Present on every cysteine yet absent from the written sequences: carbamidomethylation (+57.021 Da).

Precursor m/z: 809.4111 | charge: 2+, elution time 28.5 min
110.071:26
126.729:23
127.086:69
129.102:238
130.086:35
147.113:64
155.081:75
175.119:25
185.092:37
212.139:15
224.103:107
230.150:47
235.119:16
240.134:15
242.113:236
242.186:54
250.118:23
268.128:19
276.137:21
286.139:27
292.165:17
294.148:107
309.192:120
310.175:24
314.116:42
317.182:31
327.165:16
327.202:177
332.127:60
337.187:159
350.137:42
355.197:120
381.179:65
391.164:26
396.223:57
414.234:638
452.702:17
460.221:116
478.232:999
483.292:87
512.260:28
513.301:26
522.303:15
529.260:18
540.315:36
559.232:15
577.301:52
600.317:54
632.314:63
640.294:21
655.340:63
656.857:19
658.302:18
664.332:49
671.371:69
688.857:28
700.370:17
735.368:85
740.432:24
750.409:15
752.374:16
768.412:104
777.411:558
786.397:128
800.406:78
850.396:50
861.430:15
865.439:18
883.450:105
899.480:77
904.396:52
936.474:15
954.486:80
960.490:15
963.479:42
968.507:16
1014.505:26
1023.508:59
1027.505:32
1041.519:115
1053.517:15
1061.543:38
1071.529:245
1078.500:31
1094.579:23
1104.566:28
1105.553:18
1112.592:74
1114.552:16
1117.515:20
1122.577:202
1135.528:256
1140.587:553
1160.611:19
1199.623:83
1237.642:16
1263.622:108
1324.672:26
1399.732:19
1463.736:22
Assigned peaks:
a2 127.09
y1-H2O 129.10
y1-NH3 130.09
y1 147.11
b2 155.08
int. PS 185.09
b3-H2O 224.10
y2-CH4SO 230.15
b3 242.11
int. LK 242.19
y2-H2O 276.14
int. GDL 286.14
y2 294.15
int. PSM(ox)-H2O 314.12
y3-CH4SO 317.18
a4 327.20
int. PSM(ox) 332.13
b4-H2O 337.19
b4 355.20
y3 381.18
y4-CH4SO 414.23
y4-H2O 460.22
y4 478.23
b5 483.29
b11-H2O++ 512.26
y5-CH4SO 513.30
b6-H2O 522.30
b6 540.32
y5 577.30
y12-CH4SO++ 600.32
y12++ 632.31
b7 655.34
y13-CH4SO++ 656.86
y6 664.33
y7-CH4SO 671.37
y13++ 688.86
y7 735.37
b8-H2O 750.41
prec-CH4SO++ 777.41
y8-CH4SO 786.40
prec-H2O++ 800.41
y8 850.40
b9-H2O 865.44
b9 883.45
y9-CH4SO 899.48
b10-H2O 936.47
b10 954.49
y9 963.48
y10-CH4SO 1014.51
b11-H2O 1023.51
b11 1041.52
y11-CH4SO 1071.53
y10 1078.50
a12 1112.59
y11-H2O 1117.52
b12-H2O 1122.58
y11 1135.53
b12 1140.59
y12-CH4SO 1199.62
b13 1237.64
y12 1263.62
b14 1324.67
y14-CH4SO 1399.73
y14 1463.74
Suggested sequence: GPSLKGDLDASVPSM(ox)K (prob. 99%)
Mods: oxidation on M15 | Theoretical neutral mass: 1616.8080 Da | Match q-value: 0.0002 | Residues whose order the peaks leave open: G1-P2

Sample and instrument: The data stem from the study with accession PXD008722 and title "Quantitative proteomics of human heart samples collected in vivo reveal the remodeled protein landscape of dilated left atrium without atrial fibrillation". Species: Homo sapiens. Sample conditions: material: right atrium biopsy; clinical group: mitral valve regurgitation; fraction: 11. Proteolysis was carried out with trypsin. Acquisition: HCD on Q Exactive.